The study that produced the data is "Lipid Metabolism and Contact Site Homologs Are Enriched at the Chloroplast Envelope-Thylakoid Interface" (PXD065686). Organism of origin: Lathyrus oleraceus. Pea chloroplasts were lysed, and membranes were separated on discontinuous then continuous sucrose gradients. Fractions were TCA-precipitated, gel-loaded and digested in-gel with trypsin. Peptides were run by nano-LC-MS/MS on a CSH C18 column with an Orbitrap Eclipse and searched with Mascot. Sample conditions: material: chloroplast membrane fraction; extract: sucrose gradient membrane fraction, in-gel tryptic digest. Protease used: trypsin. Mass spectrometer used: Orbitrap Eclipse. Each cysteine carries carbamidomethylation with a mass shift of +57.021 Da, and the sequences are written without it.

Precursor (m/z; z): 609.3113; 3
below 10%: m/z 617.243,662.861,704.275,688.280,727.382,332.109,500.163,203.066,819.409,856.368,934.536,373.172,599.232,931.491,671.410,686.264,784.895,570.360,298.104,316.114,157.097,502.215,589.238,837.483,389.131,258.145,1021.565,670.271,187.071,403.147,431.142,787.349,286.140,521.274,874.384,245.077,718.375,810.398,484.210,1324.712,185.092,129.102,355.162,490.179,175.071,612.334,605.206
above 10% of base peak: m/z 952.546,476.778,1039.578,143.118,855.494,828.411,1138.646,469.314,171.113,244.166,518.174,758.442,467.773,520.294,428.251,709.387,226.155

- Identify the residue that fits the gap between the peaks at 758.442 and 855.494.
  Spacing 97.052 -> proline (P), residue mass 97.053.

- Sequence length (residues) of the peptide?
  Its length is 18 residues.

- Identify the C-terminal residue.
  K, that is, lysine.

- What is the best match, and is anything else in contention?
  AVSDEGEVSPPSTTPKPK (confidence 99%)

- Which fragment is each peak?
  952.546 y9+; 476.778 y9++; 1039.578 y10+; 143.118 a2+; 855.494 y8+; 828.411 y16++; 1138.646 y11+; 469.314 y4+; 171.113 b2+; 244.166 y2+; 758.442 y7+; 467.773 y9-H2O++; 520.294 y10++; 428.251 y8++; 226.155 y2-H2O+; 662.861 y13++; 688.280 b7+; 727.382 y14++; 332.109 internal-SDE; 203.066 internal-SD; 819.409 y16-H2O++; 856.368 b9-H2O+; 934.536 y9-H2O+; 373.172 b4+; 671.410 y6+; 784.895 y15++; 570.360 y5+; 298.104 internal-EGE-H2O; 316.114 internal-EGE; 157.097 internal-SP-CO; 502.215 b5+; 837.483 y8-H2O+; 389.131 internal-SDEG; 258.145 b3+; 1021.565 y10-H2O+; 670.271 b7-H2O+; 187.071 internal-EG; 431.142 internal-DEGE; 787.349 b8+; 286.140 internal-GEV; 874.384 b9+; 245.077 internal-DE; 718.375 y14-H2O++; 1324.712 y13+; 185.092 internal-SP; 129.102 y1-H2O+; 355.162 b4-H2O+; 175.071 internal-SD-CO; 612.334 internal-PSTTPK